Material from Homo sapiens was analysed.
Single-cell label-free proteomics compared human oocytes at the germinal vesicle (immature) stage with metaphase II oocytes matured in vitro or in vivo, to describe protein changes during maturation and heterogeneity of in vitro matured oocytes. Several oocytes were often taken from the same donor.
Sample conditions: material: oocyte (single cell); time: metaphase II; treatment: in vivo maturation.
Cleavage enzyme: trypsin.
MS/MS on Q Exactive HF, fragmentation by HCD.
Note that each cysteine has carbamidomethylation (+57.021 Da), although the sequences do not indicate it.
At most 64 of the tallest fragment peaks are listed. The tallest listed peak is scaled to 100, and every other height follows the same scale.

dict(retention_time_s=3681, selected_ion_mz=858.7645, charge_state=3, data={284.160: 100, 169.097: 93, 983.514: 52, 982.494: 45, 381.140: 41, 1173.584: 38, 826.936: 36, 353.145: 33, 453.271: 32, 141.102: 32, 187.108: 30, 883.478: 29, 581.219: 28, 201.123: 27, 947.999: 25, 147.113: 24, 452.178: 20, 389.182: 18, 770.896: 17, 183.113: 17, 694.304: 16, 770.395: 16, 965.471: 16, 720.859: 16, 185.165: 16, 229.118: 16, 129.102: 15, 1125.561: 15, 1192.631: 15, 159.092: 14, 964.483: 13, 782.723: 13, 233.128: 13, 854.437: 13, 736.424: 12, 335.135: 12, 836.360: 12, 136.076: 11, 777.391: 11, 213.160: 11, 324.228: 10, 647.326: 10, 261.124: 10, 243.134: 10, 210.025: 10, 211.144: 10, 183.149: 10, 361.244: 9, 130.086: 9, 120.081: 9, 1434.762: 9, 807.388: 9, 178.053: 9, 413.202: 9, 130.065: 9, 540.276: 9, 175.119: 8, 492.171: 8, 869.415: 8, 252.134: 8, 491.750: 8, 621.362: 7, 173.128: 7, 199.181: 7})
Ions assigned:
983.514	y17 2+
381.140	PN[Ammonia-loss]GE internal
1173.584	y21 2+
826.936	y14 2+
883.478	y15 2+
581.219	PN[Ammonia-loss]GEAE internal
201.123	a2
947.999	y16 2+
147.113	y1
452.178	PN[Ammonia-loss]GEA internal
770.896	y13 2+ isotope
770.395	y13 2+
720.859	y12 2+
229.118	b2
129.102	y1-H2O
782.723	y21 3+
136.076	imm. Y
647.326	y11 2+
361.244	y3
130.086	y1-NH3
120.081	imm. F
Proposed peptide: LDPN[Ammonia-loss]GEAEILVFGRPSYQEDTIK (confidence 0.35)